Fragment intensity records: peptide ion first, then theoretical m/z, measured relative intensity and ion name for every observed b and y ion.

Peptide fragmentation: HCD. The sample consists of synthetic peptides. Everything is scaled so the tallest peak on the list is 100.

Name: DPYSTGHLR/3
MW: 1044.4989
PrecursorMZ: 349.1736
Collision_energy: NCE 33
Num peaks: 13
175.12 100 y(1)
213.09 7 b(2)
213.13 31 y(3)^2+
241.65 22 y(4)^2+
288.20 52 y(2)
292.17 26 y(5)^2+
335.69 25 y(6)^2+
417.22 4 y(7)^2+
425.26 23 y(3)
482.28 78 y(4)
583.33 44 y(5)
670.36 72 y(6)
833.43 9 y(7)

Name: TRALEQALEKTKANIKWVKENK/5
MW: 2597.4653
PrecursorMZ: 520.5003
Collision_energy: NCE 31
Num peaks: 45
131.08 2 y(2)^2+
147.11 26 y(1)
165.10 1 b(3)^2+
221.64 2 b(4)^2+
258.16 16 b(2)
261.16 26 y(2)
286.16 24 b(5)^2+
329.19 44 b(3)
350.19 26 b(6)^2+
385.71 10 b(7)^2+
386.89 2 y(9)^3+
390.20 10 y(3)
402.22 6 y(6)^2+
410.57 4 y(10)^3+
442.28 97 b(4)
453.27 2 y(11)^3+
457.26 3 b(12)^3+
466.27 9 y(7)^2+
480.94 2 b(13)^3+
486.95 5 y(12)^3+
506.77 1 b(9)^2+
518.29 23 y(4)
522.81 5 y(8)^2+
529.65 19 y(13)^3+
571.32 100 b(5)
572.66 34 y(14)^3+
579.84 5 y(9)^2+
599.35 13 b(16)^3+
610.36 71 y(15)^3+
615.35 10 y(10)^2+
617.36 17 y(5)
621.35 4 b(11)^2+
634.04 76 y(16)^3+
676.72 15 y(17)^3+
679.40 6 y(11)^2+
699.38 33 b(6)
720.91 5 b(13)^2+
729.92 21 y(12)^2+
770.42 21 b(7)
793.97 11 y(13)^2+
803.44 27 y(6)
858.49 7 y(14)^2+
883.50 4 b(8)
931.54 7 y(7)
1012.54 2 b(9)

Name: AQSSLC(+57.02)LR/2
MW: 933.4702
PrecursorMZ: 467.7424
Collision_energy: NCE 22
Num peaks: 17
175.12 2 y(1)
200.10 50 b(2)
281.16 1 y(4)^2+
287.14 6 b(3)
288.20 2 y(2)
324.68 1 y(5)^2+
368.19 1 y(6)^2+
374.17 1 b(4)
432.22 6 y(7)^2+
448.23 7 y(3)
487.25 1 b(5)
561.32 6 y(4)
647.28 1 b(6)
648.35 17 y(5)
735.38 100 y(6)
760.37 1 b(7)
863.44 1 y(7)

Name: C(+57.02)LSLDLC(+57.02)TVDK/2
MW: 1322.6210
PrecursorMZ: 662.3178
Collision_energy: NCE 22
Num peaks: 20
147.11 3 y(1)
262.14 6 y(2)
274.12 48 b(2)
361.15 18 b(3)
361.21 2 y(3)
462.26 4 y(4)
474.24 1 b(4)
525.76 1 y(9)^2+
582.30 1 y(10)^2+
589.27 6 b(5)
622.29 11 y(5)
702.35 1 b(6)
735.37 13 y(6)
850.40 29 y(7)
862.38 1 b(7)
963.48 25 y(8)
1050.51 100 y(9)
1062.50 1 b(9)
1163.60 4 y(10)
1177.52 1 b(10)

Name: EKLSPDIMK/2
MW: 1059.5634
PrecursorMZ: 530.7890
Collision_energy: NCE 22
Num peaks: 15
147.11 16 y(1)
258.14 18 b(2)
278.15 11 y(2)
371.23 35 b(3)
391.24 19 y(3)
402.22 1 y(7)^2+
458.26 9 b(4)
466.27 43 y(8)^2+
506.26 2 y(4)
603.32 51 y(5)
670.34 9 b(6)
690.35 61 y(6)
783.42 3 b(7)
803.43 100 y(7)
914.47 6 b(8)

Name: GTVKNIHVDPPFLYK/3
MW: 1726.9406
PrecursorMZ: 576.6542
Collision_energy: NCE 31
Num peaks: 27
147.11 32 y(1)
159.08 11 b(2)
258.14 6 b(3)
310.18 24 y(2)
375.72 47 b(7)^2+
382.72 13 y(6)^2+
423.26 5 y(3)
425.25 11 b(8)^2+
482.76 71 b(9)^2+
500.28 4 b(5)
531.29 13 b(10)^2+
558.30 12 y(9)^2+
579.82 7 b(11)^2+
613.37 17 b(6)
653.35 22 b(12)^2+
667.38 10 y(5)
671.86 10 y(11)^2+
709.89 15 b(13)^2+
735.91 16 y(12)^2+
750.43 15 b(7)
764.43 100 y(6)
785.44 10 y(13)^2+
791.42 4 b(14)^2+
879.46 16 y(7)
964.52 11 b(9)
978.53 7 y(8)
1305.69 3 b(12)

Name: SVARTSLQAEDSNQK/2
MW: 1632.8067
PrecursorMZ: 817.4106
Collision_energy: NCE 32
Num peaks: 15
147.11 15 y(1)
258.14 35 b(3)
275.17 10 y(2)
389.21 12 y(3)
476.25 61 y(4)
591.27 11 y(5)
715.41 35 b(7)
744.36 12 b(14)^2+
791.35 18 y(7)
843.47 68 b(8)
914.51 18 b(9)
1043.55 44 b(10)
1158.57 100 b(11)
1245.61 15 b(12)
1359.65 38 b(13)

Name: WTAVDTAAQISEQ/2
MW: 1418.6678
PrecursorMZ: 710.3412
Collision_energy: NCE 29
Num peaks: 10
147.08 100 y(1)
276.12 8 y(2)
288.13 4 b(2)
363.15 16 y(3)
476.24 6 y(4)
604.29 3 y(5)
674.31 4 b(6)
745.35 7 b(7)
816.39 4 b(8)
944.45 9 b(9)

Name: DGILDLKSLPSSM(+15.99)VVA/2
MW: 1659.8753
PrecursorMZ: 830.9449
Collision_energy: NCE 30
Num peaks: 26
189.12 42 y(2)
286.14 98 b(3)
288.19 8 y(3)
399.22 22 b(4)
435.23 6 y(4)
514.25 39 b(5)
526.80 6 b(10)^2+
570.32 7 b(11)^2+
613.83 7 b(12)^2+
627.33 35 b(6)
687.35 23 b(13)^2+
706.34 64 y(7)
736.89 14 b(14)^2+
755.43 11 b(7)
786.42 5 b(15)^2+
819.43 7 y(8)
842.46 32 b(8)
955.55 100 b(9)
1034.56 10 y(10)
1139.63 17 b(11)
1147.64 5 y(11)
1226.66 18 b(12)
1262.67 13 y(12)
1373.70 19 b(13)
1375.75 8 y(13)
1472.77 10 b(14)

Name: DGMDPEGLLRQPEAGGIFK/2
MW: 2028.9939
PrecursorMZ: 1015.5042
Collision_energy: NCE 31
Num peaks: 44
147.11 14 y(1)
173.06 1 b(2)
294.18 42 y(2)
304.10 5 b(3)
407.27 4 y(3)
419.12 8 b(4)
464.29 4 y(4)
516.18 1 b(5)
521.31 9 y(5)
592.35 11 y(6)
606.79 1 b(11)^2+
645.22 2 b(6)
693.40 9 y(13)^2+
702.24 2 b(7)
719.84 1 b(13)^2+
721.39 1 y(7)
755.35 1 b(14)^2+
757.92 1 y(14)^2+
806.45 100 y(15)^2+
812.38 5 b(16)^2+
815.32 3 b(8)
818.44 10 y(8)
863.96 4 y(16)^2+
868.92 1 b(17)^2+
928.41 1 b(9)
929.48 4 y(17)^2+
942.45 1 b(18)^2+
946.50 2 y(9)
957.99 14 y(18)^2+
1084.51 4 b(10)
1102.60 4 y(10)
1212.57 6 b(11)
1215.68 5 y(11)
1328.77 1 y(12)
1385.79 5 y(13)
1438.66 4 b(13)
1509.70 3 b(14)
1514.83 1 y(14)
1566.72 1 b(15)
1611.89 5 y(15)
1623.74 5 b(16)
1726.91 1 y(16)
1736.83 5 b(17)
1883.90 1 b(18)

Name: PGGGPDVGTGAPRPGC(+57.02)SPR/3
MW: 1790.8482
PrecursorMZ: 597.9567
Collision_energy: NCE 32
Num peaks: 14
155.08 22 b(2)
175.12 8 y(1)
212.10 14 b(3)
269.12 14 b(4)
481.20 9 b(6)
580.27 11 b(7)
606.80 46 y(12)^2+
656.33 47 y(13)^2+
673.31 6 y(6)
713.85 6 y(14)^2+
762.37 33 y(15)^2+
790.88 14 y(16)^2+
819.39 42 y(17)^2+
847.91 100 y(18)^2+

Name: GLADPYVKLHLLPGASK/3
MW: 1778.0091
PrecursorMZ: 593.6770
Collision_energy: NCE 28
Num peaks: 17
147.11 9 y(1)
171.11 33 b(2)
234.14 4 y(2)
242.15 12 b(3)
357.18 12 b(4)
411.75 5 y(8)^2+
459.26 25 y(5)
468.29 5 y(9)^2+
547.80 3 b(10)^2+
572.34 11 y(6)
581.87 3 y(11)^2+
685.42 6 y(7)
711.93 100 y(13)^2+
716.36 4 b(7)
769.44 28 y(14)^2+
804.96 53 y(15)^2+
822.48 4 y(8)

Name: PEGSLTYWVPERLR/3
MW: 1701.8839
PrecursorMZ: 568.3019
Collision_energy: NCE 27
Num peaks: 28
175.12 2 y(1)
222.66 2 y(3)^2+
227.10 19 b(2)
284.12 3 b(3)
288.20 1 y(2)
335.70 3 y(5)^2+
371.16 2 b(4)
385.24 1 y(6)^2+
444.30 1 y(3)
478.28 2 y(7)^2+
484.24 1 b(5)
559.81 3 y(8)^2+
573.35 1 y(4)
585.29 1 b(6)
610.33 8 y(9)^2+
666.87 7 y(10)^2+
670.40 6 y(5)
708.35 1 b(12)^2+
710.39 6 y(11)^2+
738.90 100 y(12)^2+
748.35 2 b(7)
764.89 1 b(13)^2+
769.47 1 y(6)
803.42 63 y(13)^2+
934.43 1 b(8)
955.55 1 y(7)
1033.50 1 b(9)
1476.80 1 y(12)